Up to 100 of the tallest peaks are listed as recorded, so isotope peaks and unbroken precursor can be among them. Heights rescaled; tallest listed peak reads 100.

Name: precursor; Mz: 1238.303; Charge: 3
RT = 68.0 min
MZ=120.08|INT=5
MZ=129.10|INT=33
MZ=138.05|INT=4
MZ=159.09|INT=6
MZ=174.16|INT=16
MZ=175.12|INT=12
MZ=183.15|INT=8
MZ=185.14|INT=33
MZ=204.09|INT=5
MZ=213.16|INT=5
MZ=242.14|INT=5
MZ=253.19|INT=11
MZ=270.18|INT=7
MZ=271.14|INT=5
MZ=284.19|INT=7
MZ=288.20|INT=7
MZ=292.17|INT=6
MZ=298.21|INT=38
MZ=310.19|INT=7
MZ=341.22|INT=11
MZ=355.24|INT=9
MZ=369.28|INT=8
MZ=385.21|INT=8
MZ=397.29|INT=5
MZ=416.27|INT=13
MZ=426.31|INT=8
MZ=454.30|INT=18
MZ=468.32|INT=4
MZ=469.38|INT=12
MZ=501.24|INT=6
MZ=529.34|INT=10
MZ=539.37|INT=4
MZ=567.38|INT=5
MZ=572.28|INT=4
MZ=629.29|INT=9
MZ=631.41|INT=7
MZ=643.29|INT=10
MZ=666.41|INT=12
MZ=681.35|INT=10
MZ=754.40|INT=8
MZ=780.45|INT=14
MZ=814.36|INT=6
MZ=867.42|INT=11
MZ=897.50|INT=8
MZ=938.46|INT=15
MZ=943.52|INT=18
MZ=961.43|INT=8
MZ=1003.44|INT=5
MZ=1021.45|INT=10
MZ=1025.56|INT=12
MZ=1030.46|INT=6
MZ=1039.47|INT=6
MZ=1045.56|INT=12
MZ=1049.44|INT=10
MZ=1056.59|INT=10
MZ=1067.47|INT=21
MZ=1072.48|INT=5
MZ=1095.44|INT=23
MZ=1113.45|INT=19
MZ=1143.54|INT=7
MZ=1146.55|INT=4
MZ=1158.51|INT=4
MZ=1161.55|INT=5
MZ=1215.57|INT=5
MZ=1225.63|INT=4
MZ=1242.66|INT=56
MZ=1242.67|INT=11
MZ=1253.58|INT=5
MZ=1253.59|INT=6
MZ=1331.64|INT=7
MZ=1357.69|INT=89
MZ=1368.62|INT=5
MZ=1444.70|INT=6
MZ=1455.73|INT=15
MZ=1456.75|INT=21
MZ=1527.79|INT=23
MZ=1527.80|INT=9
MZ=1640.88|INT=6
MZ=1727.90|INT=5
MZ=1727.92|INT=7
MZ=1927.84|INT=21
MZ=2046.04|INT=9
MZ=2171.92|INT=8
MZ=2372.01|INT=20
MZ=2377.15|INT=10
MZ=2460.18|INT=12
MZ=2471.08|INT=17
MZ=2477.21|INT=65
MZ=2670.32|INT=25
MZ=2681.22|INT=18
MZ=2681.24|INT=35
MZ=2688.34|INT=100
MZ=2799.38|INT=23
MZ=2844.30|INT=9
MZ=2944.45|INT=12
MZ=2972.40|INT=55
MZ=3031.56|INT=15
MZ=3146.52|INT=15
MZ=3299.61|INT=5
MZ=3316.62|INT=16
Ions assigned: imm(F) = 120.08, y1+ = 175.12, internal IV = 213.16, internal IVG = 270.18, y2+ = 288.20, b3+ = 298.21, internal AIVG = 341.22, internal IQL = 355.24, internal VGLD = 385.21, b4+ = 397.29, y3+ = 416.27, a5+ = 426.31, b5+ = 454.30, y4+ = 529.34, b6+ = 567.38, internal PITSED = 643.29, y5+ = 666.41, y6+ = 780.45, b10+ = 897.50, y7+ = 943.52, b11+ = 1025.56, y8+ = 1056.59, y10-NH3+ = 1225.63, y10+ = 1242.66, y11+ = 1357.69, y12+ = 1456.75, y13+ = 1527.79, y14+ = 1640.88, y15+ = 1727.90, y18+ = 2046.04, y21+ = 2377.15, y22-H2O+ = 2460.18, y24-H2O+ = 2670.32, y24+ = 2688.34, y25-NH3+ = 2799.38, y27+ = 2944.45, y29+ = 3146.52, y31-NH3+ = 3299.61, y31+ = 3316.62
Candidate peptides:
#1 LAIVGLDSGAQPITSEDGNFSLAVN(+0.98)GEIYNHIQLR | 0.99
Intensity explained: 48%
Backbone bonds with an ion: 23 of 34
Order not fixed by the main ion series: L1-I3, D7-S8, G9-A10, P12-T14, S15-D17, G18-F20, G26-E27

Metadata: Proteins were cut into peptides with trypsin.